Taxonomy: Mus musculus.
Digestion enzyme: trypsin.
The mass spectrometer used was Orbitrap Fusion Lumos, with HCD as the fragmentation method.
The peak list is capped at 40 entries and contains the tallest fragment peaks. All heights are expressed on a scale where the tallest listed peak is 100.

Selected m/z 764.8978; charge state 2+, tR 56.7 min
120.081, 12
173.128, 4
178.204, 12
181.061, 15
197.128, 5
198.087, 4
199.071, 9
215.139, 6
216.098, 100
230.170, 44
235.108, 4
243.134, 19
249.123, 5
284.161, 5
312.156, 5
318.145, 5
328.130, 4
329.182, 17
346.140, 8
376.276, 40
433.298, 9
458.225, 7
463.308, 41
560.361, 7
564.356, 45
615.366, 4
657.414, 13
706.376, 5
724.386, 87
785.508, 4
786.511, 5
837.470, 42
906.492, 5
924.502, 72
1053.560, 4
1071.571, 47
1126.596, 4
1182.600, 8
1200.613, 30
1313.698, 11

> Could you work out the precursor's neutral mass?
In daltons, 1527.781, from (m/z − 1.00728) × 2.

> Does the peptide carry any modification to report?
The answer is yes: carbamidomethylation on C8 and a TMT 6/10/11-plex tag on K11.

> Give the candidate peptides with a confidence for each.
SQIEFSLC(+57.02)TSK(+229.16)
Confidence: 0.99

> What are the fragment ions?
216.098 = b2; 724.386 = y4; 924.502 = y6; 1071.571 = y7; 564.356 = y3; 230.170 = cleaved tag; 837.470 = y5; 463.308 = y2; 376.276 = y1; 1200.613 = y8; 243.134 = int. IE; 329.182 = b3; 120.081 = imm. F; 1313.698 = y9; 199.071 = b2-NH3; 1182.600 = y8-H2O; 458.225 = b4; 215.139 = int. IE-CO; 906.492 = y6-H2O; 312.156 = b3-NH3; 706.376 = y4-H2O; 198.087 = b2-H2O; 1053.560 = y7-H2O; 235.108 = int. FS

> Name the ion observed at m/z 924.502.
For m/z 924.502, the assignment is y6: the last 6 residues (SLCTSK), charge 1+.

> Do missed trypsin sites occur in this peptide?
Zero.